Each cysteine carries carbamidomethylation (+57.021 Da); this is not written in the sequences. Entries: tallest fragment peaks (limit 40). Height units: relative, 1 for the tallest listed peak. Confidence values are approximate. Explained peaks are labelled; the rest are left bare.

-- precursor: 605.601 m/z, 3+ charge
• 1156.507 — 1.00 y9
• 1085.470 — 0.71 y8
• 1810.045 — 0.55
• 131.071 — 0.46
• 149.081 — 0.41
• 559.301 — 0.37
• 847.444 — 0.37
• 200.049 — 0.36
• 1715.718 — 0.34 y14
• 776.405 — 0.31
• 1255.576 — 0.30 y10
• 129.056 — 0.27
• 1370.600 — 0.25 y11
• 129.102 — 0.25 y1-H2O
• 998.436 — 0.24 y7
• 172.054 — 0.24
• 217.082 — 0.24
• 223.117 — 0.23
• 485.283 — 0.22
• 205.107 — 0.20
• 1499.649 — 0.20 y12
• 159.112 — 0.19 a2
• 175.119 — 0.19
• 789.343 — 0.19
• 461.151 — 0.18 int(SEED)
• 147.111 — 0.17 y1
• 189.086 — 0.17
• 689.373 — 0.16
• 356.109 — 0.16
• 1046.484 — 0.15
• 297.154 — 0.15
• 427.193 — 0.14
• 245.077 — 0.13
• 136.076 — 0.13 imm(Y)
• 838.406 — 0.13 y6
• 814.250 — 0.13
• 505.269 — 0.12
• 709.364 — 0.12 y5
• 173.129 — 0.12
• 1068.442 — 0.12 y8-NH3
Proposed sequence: VSEEDVASCEERYNK [almost certain, 99%]
PTMs: only the fixed ones
Formula: C73H115N21O31S
Cleavages seen: 10 of 14

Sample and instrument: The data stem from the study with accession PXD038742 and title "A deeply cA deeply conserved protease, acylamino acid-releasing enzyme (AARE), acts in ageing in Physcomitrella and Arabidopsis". Experimental condition: organism: Physcomitrella patens. Enzyme: trypsin. The spectra were recorded on Q Exactive.